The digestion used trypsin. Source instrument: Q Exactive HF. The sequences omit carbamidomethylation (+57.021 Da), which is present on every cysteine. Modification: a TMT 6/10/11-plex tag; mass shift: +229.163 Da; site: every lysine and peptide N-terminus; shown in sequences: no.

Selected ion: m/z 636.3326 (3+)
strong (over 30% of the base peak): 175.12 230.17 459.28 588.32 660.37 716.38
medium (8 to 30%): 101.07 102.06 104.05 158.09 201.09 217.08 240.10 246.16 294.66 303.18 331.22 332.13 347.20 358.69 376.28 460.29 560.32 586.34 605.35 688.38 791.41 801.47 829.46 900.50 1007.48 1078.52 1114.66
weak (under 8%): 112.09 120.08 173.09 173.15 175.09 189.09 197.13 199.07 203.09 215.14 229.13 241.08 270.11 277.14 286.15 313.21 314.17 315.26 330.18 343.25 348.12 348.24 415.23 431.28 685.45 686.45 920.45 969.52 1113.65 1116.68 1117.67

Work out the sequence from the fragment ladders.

The 3+ precursor ion, m/z 636.3326, has neutral mass 1905.976 Da.

y ions, from the C-terminus, starting at water plus a proton (19.018):
y1 175.12: +156.10 = R
y2 246.16: +71.04 = A
y3 347.20: +101.04 = T
y4 460.29: +113.09 = L/I
y6 660.37: +200.08 = possibly A + E
y7 791.41: +131.04 = M
y8 920.45: +129.04 = E
y9 1007.48: +87.03 = S
y10 1078.52: +71.04 = A
MH+ exceeds the last y ion by 828.46, corresponding to a gap, left open

b-ion ladder, read starting at the N-terminus, from a single proton (1.007):
b1 331.22: +330.21 = T with the terminal +229.16
b2 459.28: +128.06 = Q
b3 588.32: +129.04 = E
b4 716.38: +128.06 = Q
b5 829.46: +113.08 = L/I
b6 900.50: +71.04 = A

These steps get as far as TQEQLASEM[200.08]LTAR, leaving the gaps open. L is written for L/I.

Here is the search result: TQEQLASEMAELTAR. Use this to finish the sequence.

The gap of 200.08 is AE, calculated 200.080.
Peptide mass: 1905.967 Da (calculated).

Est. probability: 99%
Fragment assignments: 175.12 (y1+) | 246.16 (y2+) | 347.20 (y3+) | 460.29 (y4+) | 660.37 (y6+) | 791.41 (y7+) | 920.45 (y8+) | 1007.48 (y9+) | 1078.52 (y10+) | 331.22 (b1+) | 459.28 (b2+) | 588.32 (b3+) | 716.38 (b4+) | 829.46 (b5+) | 900.50 (b6+) | 158.09 (y1-NH3+) | 229.13 (y2-NH3+) | 330.18 (y3-NH3+) | 969.52 (b7-H2O+) | 431.28 (a2+) | 560.32 (a3+) | 688.38 (a4+) | 801.47 (a5+) | 173.09 (TA internal) | 175.09 (MA-CO internal) | 189.09 (SE-CO internal) | 197.13 (LT-H2O internal) | 199.07 (SE-H2O internal) | 201.09 (AE internal) | 203.09 (MA internal) | 215.14 (LT internal) | 217.08 (SE internal) | 314.17 (AEL internal) | 332.13 (EMA internal) | 348.12 (SEM internal) | 101.07 (Q immonium) | 102.06 (E immonium) | 104.05 (M immonium) | 112.09 (R-NH3 immonium) | 230.17 (whole tag)